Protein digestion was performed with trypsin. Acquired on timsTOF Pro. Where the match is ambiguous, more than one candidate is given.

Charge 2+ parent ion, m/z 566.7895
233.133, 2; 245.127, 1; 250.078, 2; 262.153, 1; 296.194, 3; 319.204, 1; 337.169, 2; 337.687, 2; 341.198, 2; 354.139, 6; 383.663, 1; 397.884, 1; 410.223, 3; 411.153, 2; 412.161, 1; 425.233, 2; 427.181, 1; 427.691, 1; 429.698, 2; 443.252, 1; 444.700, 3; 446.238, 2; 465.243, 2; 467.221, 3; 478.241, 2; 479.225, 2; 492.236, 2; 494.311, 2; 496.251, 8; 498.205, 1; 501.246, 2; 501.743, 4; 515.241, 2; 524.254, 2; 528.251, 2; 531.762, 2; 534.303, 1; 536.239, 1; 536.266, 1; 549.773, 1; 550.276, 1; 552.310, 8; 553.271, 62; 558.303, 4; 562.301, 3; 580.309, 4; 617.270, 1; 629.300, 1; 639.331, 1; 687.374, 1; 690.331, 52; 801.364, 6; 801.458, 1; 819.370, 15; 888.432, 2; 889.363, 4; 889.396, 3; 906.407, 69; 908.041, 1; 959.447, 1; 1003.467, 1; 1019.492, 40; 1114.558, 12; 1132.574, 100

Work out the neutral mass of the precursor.
Result 1131.564 Da; calc: (m/z − 1.00728) × 2.

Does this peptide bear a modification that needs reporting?
Nope.

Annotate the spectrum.
262.153  y2 +SR
496.251  y4 +SF
553.271  y5 +G
690.331  y6 +H
819.370  y7 +E
906.407  y8 +S
1019.492  y9 +L
443.252  b4
580.309  b5 +H
245.127  y2-NH3
478.241  y4-H2O
479.225  y4-NH3
801.364  y7-H2O
444.700  y8-H2O(2+)
501.246  y9-H2O(2+)
296.194  b3-H2O
562.301  b5-H2O
552.310  a5
1132.574  precursor
354.139  int. SEH
467.221  int. LSEH

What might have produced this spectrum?
LLSEHGSFSR
Estimated confidence: confident

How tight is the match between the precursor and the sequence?
The calculated m/z is 566.7909, so the error is -2.5 ppm.